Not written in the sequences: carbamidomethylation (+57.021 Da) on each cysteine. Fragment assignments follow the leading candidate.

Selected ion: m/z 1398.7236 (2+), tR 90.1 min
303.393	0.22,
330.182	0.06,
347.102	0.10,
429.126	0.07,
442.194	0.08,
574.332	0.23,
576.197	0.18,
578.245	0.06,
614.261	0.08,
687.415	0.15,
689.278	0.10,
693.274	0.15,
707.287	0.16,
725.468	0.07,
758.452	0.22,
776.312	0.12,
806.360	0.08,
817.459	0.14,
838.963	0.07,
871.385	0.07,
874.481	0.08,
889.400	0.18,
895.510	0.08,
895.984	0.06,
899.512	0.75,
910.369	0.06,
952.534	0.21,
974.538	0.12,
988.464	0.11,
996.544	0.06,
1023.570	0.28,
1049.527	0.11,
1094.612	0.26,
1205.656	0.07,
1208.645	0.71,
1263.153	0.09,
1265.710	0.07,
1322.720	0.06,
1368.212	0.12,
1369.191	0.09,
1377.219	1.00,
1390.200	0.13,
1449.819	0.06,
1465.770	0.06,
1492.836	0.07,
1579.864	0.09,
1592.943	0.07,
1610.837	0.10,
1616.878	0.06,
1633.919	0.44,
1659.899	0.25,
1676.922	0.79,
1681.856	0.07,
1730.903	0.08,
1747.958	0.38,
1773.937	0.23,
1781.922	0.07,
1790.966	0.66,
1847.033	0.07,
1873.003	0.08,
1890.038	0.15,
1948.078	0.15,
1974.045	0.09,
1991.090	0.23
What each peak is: 574.33 -> y6, 687.42 -> y7, 689.28 -> b6-H2O, 707.29 -> b6, 758.45 -> y8, 806.36 -> b7, 838.96 -> y18++, 889.40 -> b8-H2O, 895.51 -> y9, 895.98 -> y19++, 952.53 -> y10, 988.46 -> b9-H2O, 1023.57 -> y11, 1094.61 -> y12, 1265.71 -> y13, 1390.20 -> prec-NH3++, 1492.84 -> y16, 1579.86 -> y17, 1659.90 -> y18-NH3, 1676.92 -> y18, 1773.94 -> y19-NH3, 1790.97 -> y19, 1873.00 -> y20-NH3, 1890.04 -> y20, 1974.05 -> y21-NH3, 1991.09 -> y21
Potential peptides:
1. IDDESFVTVNPSGGLK[+43.0058]AAGHALGATGIR, very likely, 90%
Molecular formula: C120H194N36O41 | Precursor error: +4.4 ppm | Intensity explained: 44% | Bond coverage: 15 of 27 | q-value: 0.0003 | Order not shown by the fragments: I1-F6, G13-L15, G23-R28

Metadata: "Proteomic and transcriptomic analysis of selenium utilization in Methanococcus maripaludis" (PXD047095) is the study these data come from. The material is from Methanococcus maripaludis. Recorded for this sample: strain: JJ (DSM 2067); genome: CP026606; material: cells; medium: McSe medium. Proteolytic enzyme: trypsin. MS/MS on Q Exactive, fragmentation by HCD.